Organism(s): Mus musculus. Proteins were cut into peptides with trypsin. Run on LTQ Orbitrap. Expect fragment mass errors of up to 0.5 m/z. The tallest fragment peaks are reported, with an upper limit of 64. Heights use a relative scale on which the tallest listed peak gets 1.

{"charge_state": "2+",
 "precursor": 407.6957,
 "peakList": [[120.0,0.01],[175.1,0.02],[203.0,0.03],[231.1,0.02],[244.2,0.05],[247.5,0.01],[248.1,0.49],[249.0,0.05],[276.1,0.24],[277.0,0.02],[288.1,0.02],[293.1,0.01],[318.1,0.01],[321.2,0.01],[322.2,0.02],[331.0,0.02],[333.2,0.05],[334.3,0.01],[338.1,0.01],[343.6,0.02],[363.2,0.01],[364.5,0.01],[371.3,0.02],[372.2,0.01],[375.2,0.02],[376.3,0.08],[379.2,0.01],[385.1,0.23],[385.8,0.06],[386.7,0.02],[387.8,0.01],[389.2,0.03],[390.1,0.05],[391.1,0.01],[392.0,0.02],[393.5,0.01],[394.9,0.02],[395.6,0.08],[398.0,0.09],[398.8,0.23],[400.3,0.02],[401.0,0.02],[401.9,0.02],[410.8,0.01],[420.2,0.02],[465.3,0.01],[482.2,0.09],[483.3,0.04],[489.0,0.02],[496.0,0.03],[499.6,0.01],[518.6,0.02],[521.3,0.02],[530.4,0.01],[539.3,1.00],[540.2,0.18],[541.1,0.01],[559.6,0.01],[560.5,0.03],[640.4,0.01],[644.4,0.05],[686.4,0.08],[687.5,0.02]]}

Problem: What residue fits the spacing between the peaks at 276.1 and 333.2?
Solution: Observed difference: 57.1. Matching residue: glycine (G). Residue mass: 57.0.

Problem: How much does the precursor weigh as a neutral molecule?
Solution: That works out to 813.377 Da: (m/z − 1.00728) × 2.

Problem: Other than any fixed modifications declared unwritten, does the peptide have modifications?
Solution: Yes, as follows: carbamidomethylation on the N-terminus.

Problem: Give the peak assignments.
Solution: y4 at 482.2; y5 at 539.3; y6 at 686.4; b2 at 276.1; b3 at 333.2; a2 at 248.1; prec-H2O++ at 398.8; y4 isotope at 483.3; y5 isotope at 540.2; y6 isotope at 687.5

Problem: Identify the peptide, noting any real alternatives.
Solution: [Carbamidomethyl]-AFGSGYR 85%; or anything else 15%

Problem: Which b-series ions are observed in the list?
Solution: b2 and b3.

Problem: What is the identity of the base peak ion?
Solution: Ion y5 is the peak at m/z 539.3: the last 5 residues (GSGYR), charge 1+.